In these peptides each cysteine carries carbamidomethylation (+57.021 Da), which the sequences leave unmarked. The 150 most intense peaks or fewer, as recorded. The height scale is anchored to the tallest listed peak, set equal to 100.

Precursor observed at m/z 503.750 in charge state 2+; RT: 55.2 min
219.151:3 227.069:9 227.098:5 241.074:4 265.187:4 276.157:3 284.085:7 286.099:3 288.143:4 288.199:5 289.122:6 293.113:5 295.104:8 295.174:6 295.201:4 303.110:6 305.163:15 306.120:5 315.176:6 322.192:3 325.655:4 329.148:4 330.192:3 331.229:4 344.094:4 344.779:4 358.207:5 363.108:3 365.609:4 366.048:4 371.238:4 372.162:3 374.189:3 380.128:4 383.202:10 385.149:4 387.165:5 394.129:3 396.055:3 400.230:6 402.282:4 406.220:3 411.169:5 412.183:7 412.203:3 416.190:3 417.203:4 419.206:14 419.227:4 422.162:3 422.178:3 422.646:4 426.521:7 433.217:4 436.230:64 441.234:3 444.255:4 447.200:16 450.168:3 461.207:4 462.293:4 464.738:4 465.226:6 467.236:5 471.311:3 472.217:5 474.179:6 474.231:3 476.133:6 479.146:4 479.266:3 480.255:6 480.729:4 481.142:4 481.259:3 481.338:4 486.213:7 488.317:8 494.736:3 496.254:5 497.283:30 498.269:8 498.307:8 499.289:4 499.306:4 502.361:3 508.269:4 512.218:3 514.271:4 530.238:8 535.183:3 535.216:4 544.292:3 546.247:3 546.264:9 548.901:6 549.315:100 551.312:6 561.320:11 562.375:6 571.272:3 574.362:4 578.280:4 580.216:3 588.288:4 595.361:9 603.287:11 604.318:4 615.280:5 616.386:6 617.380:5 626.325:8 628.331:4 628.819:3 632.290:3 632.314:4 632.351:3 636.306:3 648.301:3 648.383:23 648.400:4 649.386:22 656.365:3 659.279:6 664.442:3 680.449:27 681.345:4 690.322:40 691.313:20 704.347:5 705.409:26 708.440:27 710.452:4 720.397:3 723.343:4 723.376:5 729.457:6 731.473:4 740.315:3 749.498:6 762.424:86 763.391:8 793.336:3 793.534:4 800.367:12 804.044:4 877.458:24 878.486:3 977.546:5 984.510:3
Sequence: EDGGVINFR
Confidence: 99%
Mods: none
Matched intensity: 32%
Cleavages seen: 7 of 8
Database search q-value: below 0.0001
Protein match: Nascent polypeptide-associated complex subunit beta (btf3, Q92371)
Position in protein: 64-72
Species: Schizosaccharomyces pombe
Precursor neutral mass: 1005.485 Da
Ions assigned:
227.069 b(2)-H2O
284.085 b(3)-H2O
305.163 y(2)-NH3
322.192 y(2)
329.148 int DGGV
419.206 y(3)-NH3
436.230 y(3)
549.315 y(4)
571.272 b(6)
648.383 y(5)
705.409 y(6)
762.424 y(7)
877.458 y(8)

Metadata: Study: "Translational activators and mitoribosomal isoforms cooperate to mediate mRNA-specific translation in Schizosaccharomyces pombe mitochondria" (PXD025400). organism=Schizosaccharomyces pombe 927. Conditions of this sample: material: mitochondria; extract: anti-cMyc immunoprecipitate. Protease: trypsin. These spectra were measured on timsTOF Pro.